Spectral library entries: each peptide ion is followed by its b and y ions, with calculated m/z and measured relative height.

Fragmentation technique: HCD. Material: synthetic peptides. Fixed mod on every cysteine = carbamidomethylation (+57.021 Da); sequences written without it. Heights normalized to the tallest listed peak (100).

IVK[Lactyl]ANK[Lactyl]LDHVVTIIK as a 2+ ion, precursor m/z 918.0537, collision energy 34
147.113 (61) y1; 213.160 (28) b2; 260.197 (67) y2; 373.281 (20) y3; 413.276 (100) b3; 474.329 (43) y4; 484.313 (21) b4; 573.397 (26) y5; 582.325 (8) b9^2+; 598.356 (13) b5
631.859 (16) b10^2+; 672.465 (7) y6; 676.401 (6) y11^2+; 798.472 (17) b6; 809.524 (28) y7; 811.977 (40) y13^2+; 861.512 (8) y14^2+; 924.551 (32) y8; 1026.583 (8) b8; 1037.635 (39) y9
1163.642 (32) b9; 1237.751 (24) y10; 1262.710 (26) b10; 1351.794 (40) y11; 1361.779 (24) b11; 1422.832 (65) y12; 1462.826 (8) b12; 1575.911 (11) b13; 1622.948 (15) y13

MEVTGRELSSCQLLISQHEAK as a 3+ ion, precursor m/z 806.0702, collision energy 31
147.113 (23) y1; 218.150 (26) y2; 261.090 (20) b2; 347.193 (26) y3; 402.189 (2) b7^2+; 461.206 (8) b4; 518.228 (3) b5; 674.329 (3) b6; 699.342 (2) y6; 707.361 (3) y12^2+
803.372 (4) b7; 807.419 (100) y14^2+; 902.950 (3) b16^2+; 1003.488 (1) b9; 1078.560 (1) y19^2+

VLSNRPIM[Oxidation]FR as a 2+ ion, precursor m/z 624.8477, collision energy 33
175.119 (100) y1; 213.160 (49) b2; 300.192 (11) b3; 322.187 (23) y2; 518.771 (16) y8^2+; 570.336 (30) b5; 679.360 (35) y5; 780.473 (19) b7; 927.508 (11) b8; 1074.576 (15) b9

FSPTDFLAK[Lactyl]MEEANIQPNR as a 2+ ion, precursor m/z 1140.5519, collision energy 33
175.119 (50) y1; 235.108 (8) b2; 289.162 (4) y2; 386.215 (78) y3; 433.208 (21) b4; 514.273 (30) y4; 548.235 (10) b5; 627.357 (8) y5; 695.304 (8) b6; 741.400 (23) y6
812.437 (39) y7; 941.480 (28) y8; 1070.522 (53) y9; 1079.541 (4) b9; 1201.563 (100) y10; 1401.679 (69) y11; 1472.716 (81) y12; 1585.800 (31) y13; 1732.869 (11) y14; 1847.896 (4) y15

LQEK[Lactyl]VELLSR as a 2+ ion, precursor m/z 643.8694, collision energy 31
175.119 (84) y1; 242.150 (81) b2; 262.151 (34) y2; 358.719 (2) y6^2+; 371.193 (21) b3; 375.235 (43) y3; 400.213 (21) b6^2+; 458.777 (2) y7^2+; 488.319 (24) y4; 523.298 (8) y8^2+
571.309 (20) b4; 587.327 (13) y9^2+; 617.362 (64) y5; 716.430 (96) y6; 799.420 (2) b6; 916.546 (61) y7; 1045.589 (100) y8; 1173.647 (7) y9

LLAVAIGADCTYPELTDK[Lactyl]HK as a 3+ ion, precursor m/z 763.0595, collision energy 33
147.113 (13) y1; 227.175 (48) b2; 284.172 (5) y2; 298.213 (38) b3; 300.161 (2) y4^2+; 397.281 (7) b4; 468.318 (9) b5; 484.288 (13) y3; 520.275 (7) y8^2+; 599.315 (6) y4
601.806 (2) y9^2+; 700.362 (10) y5; 813.446 (9) y6; 942.489 (6) y7; 1039.542 (100) y8; 1202.605 (20) y9; 1303.653 (12) y10

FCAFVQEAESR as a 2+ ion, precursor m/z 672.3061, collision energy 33
175.119 (31) y1; 262.151 (20) y2; 308.106 (35) b2; 379.143 (46) b3; 391.194 (3) y3; 462.231 (16) y4; 526.212 (3) b4; 591.273 (15) y5; 719.332 (47) y6; 818.400 (55) y7
965.469 (56) y8; 1036.506 (100) y9; 1196.536 (8) y10

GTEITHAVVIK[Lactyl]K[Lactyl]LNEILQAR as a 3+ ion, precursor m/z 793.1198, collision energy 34
159.076 (2) b2; 175.119 (20) y1; 246.156 (17) y2; 288.119 (2) b3; 374.215 (22) y3; 487.299 (37) y4; 502.251 (1) b5; 600.383 (34) y5; 639.310 (9) b6; 678.896 (4) y10^2+
710.347 (30) b7; 711.404 (7) b12^2+; 729.425 (32) y6; 809.415 (51) b8; 843.468 (100) y7; 889.488 (3) b15^2+; 908.484 (56) b9; 938.554 (3) y15^2+; 956.552 (72) y8; 1021.568 (45) b10
1156.668 (43) y9; 1221.684 (33) b11; 1356.785 (14) y10; 1421.800 (10) b12; 1469.869 (1) y11; 1534.884 (2) b13

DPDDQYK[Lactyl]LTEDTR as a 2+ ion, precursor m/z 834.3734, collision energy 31
175.119 (100) y1; 213.087 (46) b2; 276.167 (83) y2; 328.114 (25) b3; 391.194 (10) y3; 443.141 (10) b4; 520.236 (34) y4; 524.235 (4) b8^2+; 571.199 (13) b5; 613.307 (3) y9^2+
621.284 (39) y5; 728.334 (3) y11^2+; 734.263 (11) b6; 734.368 (55) y6; 776.860 (5) y12^2+; 934.379 (6) b7; 934.484 (54) y7; 1097.547 (35) y8; 1225.606 (9) y9; 1340.633 (3) y10
1455.660 (2) y11

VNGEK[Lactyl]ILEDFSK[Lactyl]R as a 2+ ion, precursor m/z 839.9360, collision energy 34
175.119 (100) y1; 214.119 (12) b2; 271.140 (24) b3; 609.336 (14) y4; 724.362 (19) y5; 752.880 (20) b12^2+; 853.405 (14) y6; 966.489 (52) y7; 1079.573 (31) y8; 1279.689 (19) y9
1408.732 (12) y10

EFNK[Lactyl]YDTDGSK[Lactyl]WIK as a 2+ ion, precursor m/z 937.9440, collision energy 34
147.113 (40) y1; 260.197 (35) y2; 277.118 (32) b2; 391.161 (17) b3; 446.276 (77) y3; 591.277 (29) b4; 646.392 (32) y4; 733.424 (17) y5; 790.446 (81) y6; 905.473 (32) y7
1006.520 (69) y8; 1121.547 (100) y9; 1284.611 (91) y10; 1484.727 (13) y11; 1598.770 (4) y12